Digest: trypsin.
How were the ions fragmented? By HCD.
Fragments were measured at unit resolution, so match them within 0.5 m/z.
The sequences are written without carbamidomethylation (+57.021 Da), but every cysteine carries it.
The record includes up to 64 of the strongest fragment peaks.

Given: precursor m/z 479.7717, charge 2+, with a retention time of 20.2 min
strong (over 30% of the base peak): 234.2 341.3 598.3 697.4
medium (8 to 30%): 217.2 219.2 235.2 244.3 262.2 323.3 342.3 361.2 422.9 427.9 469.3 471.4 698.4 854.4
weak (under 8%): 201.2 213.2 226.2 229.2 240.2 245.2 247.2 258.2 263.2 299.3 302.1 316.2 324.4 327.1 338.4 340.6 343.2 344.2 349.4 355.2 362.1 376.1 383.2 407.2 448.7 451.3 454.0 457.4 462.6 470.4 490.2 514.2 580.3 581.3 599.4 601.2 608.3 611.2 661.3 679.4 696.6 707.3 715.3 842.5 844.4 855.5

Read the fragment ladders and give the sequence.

Precursor m/z 479.7717 at 2+ works out to 957.529 Da neutral mass.

y ladder (C-terminus first), start = water + proton (19.018):
y2 244.3: +225.3 = possibly K/Q + P
y3 341.3: +97.0 = P
y4 469.3: +128.0 = K/Q
y5 598.3: +129.0 = E
y6 697.4: +99.1 = V
y7 844.4: +147.0 = F
Mass difference, last y ion to MH+: 114.1 = N

b series (read from the N-terminus; start 1.007, a proton):
b2 262.2: +261.2 = possibly C(+57.02) + T, or F + N, or M(+15.99) + N
b3 361.2: +99.0 = V

Sequence with mass gaps: NFVE(K/Q)P[225.3].

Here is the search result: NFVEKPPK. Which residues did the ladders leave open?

PK weighs 225.148, for the gap of 225.3.
Total: 957.528 Da calculated, 957.529 Da from the precursor.

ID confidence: 0.99
Peaks accounted for:
ion	m/z
y2-H2O	226.2
a2	234.2
y2	244.3
b2	262.2
y3-H2O	323.3
y3	341.3
b3-NH3	344.2
b3	361.2
b3 13C	362.1
y7^2	422.9
y4-H2O	451.3
y4	469.3
y4 13C	470.4
y5-H2O	580.3
y5	598.3
y5 13C	599.4
y6-H2O	679.4
y6	697.4
y6 13C	698.4
y7	844.4